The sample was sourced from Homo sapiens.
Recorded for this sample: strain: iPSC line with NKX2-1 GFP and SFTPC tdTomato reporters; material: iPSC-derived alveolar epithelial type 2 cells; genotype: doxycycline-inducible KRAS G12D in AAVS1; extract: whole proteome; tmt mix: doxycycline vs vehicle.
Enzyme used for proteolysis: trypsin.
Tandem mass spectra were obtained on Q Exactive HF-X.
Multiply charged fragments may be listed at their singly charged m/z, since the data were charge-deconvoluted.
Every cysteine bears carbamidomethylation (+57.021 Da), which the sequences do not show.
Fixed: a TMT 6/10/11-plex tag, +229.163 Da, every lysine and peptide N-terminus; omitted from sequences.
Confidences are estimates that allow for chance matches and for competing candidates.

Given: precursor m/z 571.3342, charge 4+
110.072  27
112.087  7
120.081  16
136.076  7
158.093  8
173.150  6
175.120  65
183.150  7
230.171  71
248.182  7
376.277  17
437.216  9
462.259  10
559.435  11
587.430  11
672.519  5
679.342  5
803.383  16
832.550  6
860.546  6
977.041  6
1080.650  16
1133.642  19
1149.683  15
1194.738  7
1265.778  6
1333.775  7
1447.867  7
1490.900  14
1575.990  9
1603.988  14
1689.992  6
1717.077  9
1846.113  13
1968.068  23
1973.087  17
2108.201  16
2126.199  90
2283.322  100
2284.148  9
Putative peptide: KLCASDKILEFDR
Estimated confidence: 99%
Modifications: only the fixed ones
Theoretical neutral mass: 2281.3073 Da
Error: +0.2 ppm
Share of listed intensity explained: 46%
Bond coverage: 8 of 12
Order not shown by the fragments: L2-C3, A4-D6, F11-D12
Interpreted peaks: y1 (175.120), y3 (437.216), y5 (679.342), y7 (1149.683), b1 (587.430), b3 (860.546), b6 (1133.642), b7 (1490.900), b8 (1603.988), b9 (1717.077), b10 (1846.113), b12 (2108.201), y1-NH3 (158.093), a1 (559.435), a2 (672.519), a3 (832.550), a8 (1575.990), immonium R-NH3 (112.087), immonium F (120.081), intact tag (230.171)